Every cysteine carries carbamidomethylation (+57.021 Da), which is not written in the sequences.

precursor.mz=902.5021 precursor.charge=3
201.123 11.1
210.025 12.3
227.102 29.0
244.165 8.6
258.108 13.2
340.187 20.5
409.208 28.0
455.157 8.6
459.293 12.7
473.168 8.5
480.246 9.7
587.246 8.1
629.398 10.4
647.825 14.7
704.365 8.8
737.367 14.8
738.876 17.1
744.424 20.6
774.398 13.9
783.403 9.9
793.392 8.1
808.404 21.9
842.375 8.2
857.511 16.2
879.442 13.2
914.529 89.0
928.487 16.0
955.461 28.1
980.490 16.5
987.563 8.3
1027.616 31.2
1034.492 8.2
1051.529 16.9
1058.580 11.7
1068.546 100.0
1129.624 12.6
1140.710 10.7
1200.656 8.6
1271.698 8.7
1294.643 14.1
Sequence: ISQFDHNLLPELSALLGLDAVQLAK
Probability correct: 99%
PTMs: none | Formula: C123H201N31O37 | Calculated monoisotopic mass: 2704.4800 Da | Protein match: Baculoviral IAP repeat-containing protein 1 (NAIP, Q13075) | Location: 12-36 | Organism: Homo sapiens | Residues whose order the peaks leave open: I1-S2, Q3-N7, P10-E11, S13-A14, A20-V21, Q22-K25
Peaks accounted for:
201.123 11.1 "b2"
210.025 12.3 "?"
227.102 29.0 "internal-PE"
244.165 8.6 "?"
258.108 13.2 "?"
340.187 20.5 "internal-LPE"
409.208 28.0 "?"
455.157 8.6 "?"
459.293 12.7 "y4"
473.168 8.5 "?"
480.246 9.7 "?"
587.246 8.1 "?"
629.398 10.4 "y6"
647.825 14.7 "b11++"
704.365 8.8 "b12++"
737.367 14.8 "?"
738.876 17.1 "b13-H2O++"
744.424 20.6 "y7"
774.398 13.9 "b14-H2O++"
783.403 9.9 "b14++"
793.392 8.1 "?"
808.404 21.9 "?"
842.375 8.2 "b7"
857.511 16.2 "y8"
879.442 13.2 "?"
914.529 89.0 "y9"
928.487 16.0 "?"
955.461 28.1 "b8"
980.490 16.5 "?"
987.563 8.3 "?"
1027.616 31.2 "y10"
1034.492 8.2 "?"
1051.529 16.9 "b9-NH3"
1058.580 11.7 "?"
1068.546 100.0 "b9"
1129.624 12.6 "?"
1140.710 10.7 "?"
1200.656 8.6 "?"
1271.698 8.7 "?"
1294.643 14.1 "b11"

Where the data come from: Material from Homo sapiens was analysed. Recorded for this sample: material: lung tissue; clinical group: lung adenocarcinoma tumor; method: nanoLC-MS/MS, Q Exactive Plus, data-dependent, label-free. The digest was prepared with trypsin. The spectra were recorded with HCD fragmentation.